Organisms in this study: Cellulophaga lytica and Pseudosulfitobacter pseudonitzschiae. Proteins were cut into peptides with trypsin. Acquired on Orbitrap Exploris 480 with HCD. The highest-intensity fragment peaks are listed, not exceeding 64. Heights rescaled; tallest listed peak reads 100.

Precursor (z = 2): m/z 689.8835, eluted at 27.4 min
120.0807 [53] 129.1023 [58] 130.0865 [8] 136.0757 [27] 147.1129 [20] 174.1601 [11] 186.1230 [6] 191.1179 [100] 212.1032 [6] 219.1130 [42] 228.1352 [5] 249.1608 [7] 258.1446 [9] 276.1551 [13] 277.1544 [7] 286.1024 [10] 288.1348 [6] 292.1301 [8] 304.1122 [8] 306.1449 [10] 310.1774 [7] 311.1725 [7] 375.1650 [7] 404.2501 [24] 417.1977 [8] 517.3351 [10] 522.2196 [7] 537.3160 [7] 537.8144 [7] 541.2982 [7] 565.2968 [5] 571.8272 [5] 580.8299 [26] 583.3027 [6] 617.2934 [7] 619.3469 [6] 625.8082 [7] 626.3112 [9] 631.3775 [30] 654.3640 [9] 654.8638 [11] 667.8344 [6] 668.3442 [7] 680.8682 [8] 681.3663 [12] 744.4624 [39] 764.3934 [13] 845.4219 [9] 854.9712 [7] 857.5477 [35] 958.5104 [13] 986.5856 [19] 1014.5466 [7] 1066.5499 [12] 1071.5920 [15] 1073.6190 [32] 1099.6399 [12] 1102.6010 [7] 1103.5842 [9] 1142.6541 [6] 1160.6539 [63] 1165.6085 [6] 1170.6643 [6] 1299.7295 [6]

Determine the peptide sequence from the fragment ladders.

Neutral precursor mass: 1377.752 Da, from m/z 689.8835 at charge 2+.

y ions, from the C-terminus, starting at water plus a proton (19.018):
y1 147.1129: +128.0951 = K
y2 276.1551: +129.0422 = E
y3 404.2501: +128.0950 = K
y4 517.3351: +113.0850 = L/I
y5 631.3775: +114.0424 = N
y6 744.4624: +113.0849 = L/I
y7 857.5477: +113.0853 = L/I
y8 986.5856: +129.0379 = E
y9 1073.6190: +87.0334 = S
y10 1160.6539: +87.0349 = S
MH+ - last y ion: 218.11 = a gap, perhaps A + F

b-ion ladder, read starting at the N-terminus, from a single proton (1.007):
b2 219.1130: +218.1057 = a gap, perhaps A + F
b3 306.1449: +87.0319 = S
b5 522.2196: +216.0747 = a gap, perhaps C + L/I, or D + T, or E + S

So far the sequence reads <218.1057>SSELLNLKEK, with masses in place of the unread parts. Read L as L or I.

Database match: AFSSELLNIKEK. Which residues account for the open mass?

218.1057: AF, 218.106 by calculation
Whole peptide: calculated 1377.750 Da, measured 1377.752.

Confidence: 0.99
Peak labels:
| m/z | ion |
|---|---|
| 147.1129 | y1 |
| 276.1551 | y2 |
| 404.2501 | y3 |
| 517.3351 | y4 |
| 631.3775 | y5 |
| 744.4624 | y6 |
| 857.5477 | y7 |
| 986.5856 | y8 |
| 1073.6190 | y9 |
| 537.3160 | y9++ |
| 1160.6539 | y10 |
| 580.8299 | y10++ |
| 654.3640 | y11++ |
| 219.1130 | b2 |
| 306.1449 | b3 |
| 522.2196 | b5 |
| 129.1023 | y1-H2O |
| 130.0865 | y1-NH3 |
| 258.1446 | y2-H2O |
| 571.8272 | y10-H2O++ |
| 288.1348 | b3-H2O |
| 375.1650 | b4-H2O |
| 617.2934 | b6-H2O |
| 191.1179 | a2 |
| 681.3663 | precursor-NH3++ |
| 228.1352 | int LN |
| 286.1024 | int SSE-H2O |
| 304.1122 | int SSE |
| 417.1977 | int SSEL |
| 120.0807 | imm(F) |
| 537.8144 | y9++ 13C |
| 654.8638 | y11++ 13C |